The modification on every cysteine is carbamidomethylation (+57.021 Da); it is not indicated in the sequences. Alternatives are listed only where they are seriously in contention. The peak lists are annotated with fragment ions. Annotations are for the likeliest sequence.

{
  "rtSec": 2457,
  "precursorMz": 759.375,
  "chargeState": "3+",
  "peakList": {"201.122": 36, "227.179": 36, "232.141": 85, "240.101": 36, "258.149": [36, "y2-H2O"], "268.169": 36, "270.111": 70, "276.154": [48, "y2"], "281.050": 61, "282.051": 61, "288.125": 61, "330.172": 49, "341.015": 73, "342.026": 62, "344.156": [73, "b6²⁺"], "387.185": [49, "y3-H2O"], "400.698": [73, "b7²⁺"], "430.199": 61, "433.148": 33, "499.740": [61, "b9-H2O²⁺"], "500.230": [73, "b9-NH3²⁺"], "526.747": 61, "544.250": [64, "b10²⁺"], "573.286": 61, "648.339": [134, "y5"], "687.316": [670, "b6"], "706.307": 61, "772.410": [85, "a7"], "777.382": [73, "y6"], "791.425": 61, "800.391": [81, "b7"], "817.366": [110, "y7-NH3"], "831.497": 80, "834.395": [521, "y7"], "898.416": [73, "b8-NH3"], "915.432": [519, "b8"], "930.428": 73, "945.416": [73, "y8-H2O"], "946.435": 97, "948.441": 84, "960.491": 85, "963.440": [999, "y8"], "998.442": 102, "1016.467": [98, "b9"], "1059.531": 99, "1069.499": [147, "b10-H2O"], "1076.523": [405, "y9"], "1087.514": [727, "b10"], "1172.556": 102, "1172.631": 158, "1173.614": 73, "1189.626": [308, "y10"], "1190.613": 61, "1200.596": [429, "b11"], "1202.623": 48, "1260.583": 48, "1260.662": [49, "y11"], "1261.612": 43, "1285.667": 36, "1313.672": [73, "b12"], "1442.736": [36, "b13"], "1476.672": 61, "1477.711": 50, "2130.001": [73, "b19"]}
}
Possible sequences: {"RTNSNNIDTALIEGESREEK": "99%"}
Modified residues: none | Calculated mass: 2275.1040 Da | Intensity explained: 73% | Bonds covered: 12 of 19 | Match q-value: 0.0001 | Measured neutral mass: 2275.103 Da

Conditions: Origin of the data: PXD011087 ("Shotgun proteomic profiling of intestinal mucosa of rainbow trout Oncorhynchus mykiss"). The sample comes from Oncorhynchus mykiss. Rainbow trout were bath-exposed to Yersinia ruckeri biotype 1 (CSF007-82) or biotype 2 (A7959-11), or mock-exposed to sterile broth, and the posterior intestinal mucosa was sampled to profile proteome changes. Pools of three fish form three biological replicates per group; these runs are the information-dependent acquisition runs at 3 days post exposure. Recorded for this sample: material: posterior intestinal mucosa; treatment: mock exposure (sterile tryptic soya broth); time: 3 days post exposure; extract: FASP tryptic digest. Proteins were cut into peptides with trypsin. Measurements were performed with TripleTOF 5600 as the instrument.